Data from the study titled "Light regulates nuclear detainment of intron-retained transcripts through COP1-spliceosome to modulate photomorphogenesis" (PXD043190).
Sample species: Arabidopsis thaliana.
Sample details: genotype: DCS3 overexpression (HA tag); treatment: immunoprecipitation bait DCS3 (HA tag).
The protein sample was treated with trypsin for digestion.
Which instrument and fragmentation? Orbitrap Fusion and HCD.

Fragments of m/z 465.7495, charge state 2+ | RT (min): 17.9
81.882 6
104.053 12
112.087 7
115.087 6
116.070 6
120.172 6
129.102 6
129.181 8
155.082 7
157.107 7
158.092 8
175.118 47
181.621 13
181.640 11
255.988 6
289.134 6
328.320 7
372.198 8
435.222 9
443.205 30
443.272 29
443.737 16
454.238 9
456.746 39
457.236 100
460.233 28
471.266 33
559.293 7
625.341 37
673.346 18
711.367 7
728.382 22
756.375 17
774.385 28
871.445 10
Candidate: RTNVPGMR [confident, 99%]
Mods: none | Bonds covered: 6 of 7 | Order taken from the database: P5-G6
Fragment annotation: 104.053 -> imm M, 112.087 -> imm R-NH3, 155.082 -> internal PG, 157.107 -> y1-H2O, 158.092 -> y1-NH3, 175.118 -> y1, 289.134 -> y2-NH3, 372.198 -> b3, 443.205 -> y4-NH3, 443.272 -> a4, 454.238 -> b4-NH3, 456.746 -> parent-H2O++, 457.236 -> parent-NH3++, 460.233 -> y4, 471.266 -> b4, 559.293 -> y5, 625.341 -> b6, 673.346 -> y6, 728.382 -> a7, 756.375 -> b7, 774.385 -> y7